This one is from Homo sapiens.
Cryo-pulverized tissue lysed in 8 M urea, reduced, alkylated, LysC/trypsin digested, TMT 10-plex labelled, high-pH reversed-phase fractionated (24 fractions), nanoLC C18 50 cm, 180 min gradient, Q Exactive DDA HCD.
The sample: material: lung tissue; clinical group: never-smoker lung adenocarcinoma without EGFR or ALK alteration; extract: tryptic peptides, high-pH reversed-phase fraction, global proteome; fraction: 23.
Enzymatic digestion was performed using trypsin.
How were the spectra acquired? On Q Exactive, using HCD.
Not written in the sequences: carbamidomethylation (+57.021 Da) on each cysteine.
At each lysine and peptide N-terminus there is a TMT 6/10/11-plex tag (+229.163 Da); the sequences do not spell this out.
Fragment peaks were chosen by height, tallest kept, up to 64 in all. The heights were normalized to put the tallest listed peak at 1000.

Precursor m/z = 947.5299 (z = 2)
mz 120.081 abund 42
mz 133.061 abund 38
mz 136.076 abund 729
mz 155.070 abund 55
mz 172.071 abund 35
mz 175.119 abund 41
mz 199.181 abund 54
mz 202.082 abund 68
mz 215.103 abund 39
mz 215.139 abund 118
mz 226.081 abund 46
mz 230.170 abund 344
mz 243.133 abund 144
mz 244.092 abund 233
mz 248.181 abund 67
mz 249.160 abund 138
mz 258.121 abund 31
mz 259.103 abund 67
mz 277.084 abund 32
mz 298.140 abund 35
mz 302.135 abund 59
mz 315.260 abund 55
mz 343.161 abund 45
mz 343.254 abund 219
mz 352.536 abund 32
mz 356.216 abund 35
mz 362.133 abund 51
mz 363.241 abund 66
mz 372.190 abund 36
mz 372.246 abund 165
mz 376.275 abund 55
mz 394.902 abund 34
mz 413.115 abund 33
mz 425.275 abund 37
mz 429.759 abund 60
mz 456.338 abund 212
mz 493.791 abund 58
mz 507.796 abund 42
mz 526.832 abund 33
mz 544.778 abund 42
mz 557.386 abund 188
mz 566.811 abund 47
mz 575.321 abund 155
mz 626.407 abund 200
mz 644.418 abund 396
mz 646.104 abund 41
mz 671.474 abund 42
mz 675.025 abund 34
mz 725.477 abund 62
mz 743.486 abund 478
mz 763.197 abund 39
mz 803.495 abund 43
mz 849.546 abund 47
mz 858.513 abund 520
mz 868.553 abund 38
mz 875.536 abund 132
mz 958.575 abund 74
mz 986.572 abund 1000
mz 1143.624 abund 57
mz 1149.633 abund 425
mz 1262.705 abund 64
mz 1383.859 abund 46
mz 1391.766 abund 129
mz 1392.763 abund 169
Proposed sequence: ILTSVDQYLELIGNS (0.90)
Matched intensity: 75%
Bonds covered: 9 of 14
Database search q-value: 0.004
Specificity: one end was not made by the enzyme
Stretches of unproven order: L9-E10, L11-S15
Fragment annotation:
mz 120.081 abund 42 [unassigned]
mz 133.061 abund 38 [unassigned]
mz 136.076 abund 729 [imm Y]
mz 155.070 abund 55 [unassigned]
mz 172.071 abund 35 [int GN]
mz 175.119 abund 41 [unassigned]
mz 199.181 abund 54 [unassigned]
mz 202.082 abund 68 [y2-H2O]
mz 215.103 abund 39 [int VD]
mz 215.139 abund 118 [int LT]
mz 226.081 abund 46 [unassigned]
mz 230.170 abund 344 [whole tag]
mz 243.133 abund 144 [int LE]
mz 244.092 abund 233 [int DQ]
mz 248.181 abund 67 [unassigned]
mz 249.160 abund 138 [unassigned]
mz 258.121 abund 31 [unassigned]
mz 259.103 abund 67 [y3-H2O]
mz 277.084 abund 32 [unassigned]
mz 298.140 abund 35 [unassigned]
mz 302.135 abund 59 [int SVD]
mz 315.260 abund 55 [a1]
mz 343.161 abund 45 [int VDQ]
mz 343.254 abund 219 [b1]
mz 352.536 abund 32 [unassigned]
mz 356.216 abund 35 [int LEL]
mz 362.133 abund 51 [unassigned]
mz 363.241 abund 66 [unassigned]
mz 372.190 abund 36 [y4-H2O]
mz 372.246 abund 165 [unassigned]
mz 376.275 abund 55 [unassigned]
mz 394.902 abund 34 [unassigned]
mz 413.115 abund 33 [unassigned]
mz 425.275 abund 37 [unassigned]
mz 429.759 abund 60 [unassigned]
mz 456.338 abund 212 [b2]
mz 493.791 abund 58 [unassigned]
mz 507.796 abund 42 [unassigned]
mz 526.832 abund 33 [unassigned]
mz 544.778 abund 42 [unassigned]
mz 557.386 abund 188 [b3]
mz 566.811 abund 47 [unassigned]
mz 575.321 abund 155 [unassigned]
mz 626.407 abund 200 [b4-H2O]
mz 644.418 abund 396 [b4]
mz 646.104 abund 41 [unassigned]
mz 671.474 abund 42 [unassigned]
mz 675.025 abund 34 [unassigned]
mz 725.477 abund 62 [b5-H2O]
mz 743.486 abund 478 [b5]
mz 763.197 abund 39 [unassigned]
mz 803.495 abund 43 [unassigned]
mz 849.546 abund 47 [unassigned]
mz 858.513 abund 520 [b6]
mz 868.553 abund 38 [unassigned]
mz 875.536 abund 132 [unassigned]
mz 958.575 abund 74 [a7]
mz 986.572 abund 1000 [b7]
mz 1143.624 abund 57 [unassigned]
mz 1149.633 abund 425 [b8]
mz 1262.705 abund 64 [unassigned]
mz 1383.859 abund 46 [unassigned]
mz 1391.766 abund 129 [b10]
mz 1392.763 abund 169 [b10 isotope]